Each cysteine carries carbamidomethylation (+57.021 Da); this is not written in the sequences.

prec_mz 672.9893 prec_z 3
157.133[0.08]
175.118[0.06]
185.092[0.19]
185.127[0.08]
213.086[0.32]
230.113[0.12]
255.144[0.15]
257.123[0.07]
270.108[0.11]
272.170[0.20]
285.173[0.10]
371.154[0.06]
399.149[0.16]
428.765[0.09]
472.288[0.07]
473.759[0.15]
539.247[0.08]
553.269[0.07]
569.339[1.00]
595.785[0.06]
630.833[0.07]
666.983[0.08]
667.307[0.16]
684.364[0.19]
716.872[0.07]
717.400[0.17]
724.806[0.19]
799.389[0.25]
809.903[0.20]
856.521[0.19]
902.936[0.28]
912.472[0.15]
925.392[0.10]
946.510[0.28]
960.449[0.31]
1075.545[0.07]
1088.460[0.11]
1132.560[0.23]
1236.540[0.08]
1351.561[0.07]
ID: PDGEGEATKGYLDDPTVPR - 99%
Formula: C86H133N23O33; Theoretical neutral mass: 2015.9436 Da; Precursor error: +1.2 ppm; Share of listed intensity explained: 71%; Cleavages seen: 15 of 18; Protein's organism: Homo sapiens; Residues whose order the peaks leave open: G5-E6, A7-T8, T16-V17
Marked peaks: 569.339 -> y(5); 213.086 -> b(2); 960.449 -> y(18)++; 902.936 -> y(17)++; 799.389 -> y(7); 1132.560 -> y(10); 272.170 -> y(2); 809.903 -> y(15)++; 684.364 -> y(6); 724.806 -> b(14)++; 185.092 -> a(2); 399.149 -> b(4); 912.472 -> y(8); 255.144 -> y(2)-NH3; 270.108 -> b(3); 285.173 -> y(5)++; 925.392 -> b(10)-NH3; 666.983 -> parent-H2O+++; 716.872 -> y(13)++; 1075.545 -> y(9); 472.288 -> y(4); 630.833 -> y(11)++; 371.154 -> a(4); 175.118 -> y(1)

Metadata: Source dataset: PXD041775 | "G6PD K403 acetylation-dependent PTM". The material is from Homo sapiens. The sample: strain: HEK293T; material: immunoprecipitated Flag-tagged G6PD (gel band); extract: anti-Flag immunoprecipitation, in-gel tryptic digest. Enzyme used for proteolysis: trypsin. The instrument was Q Exactive, and the fragmentation method was HCD.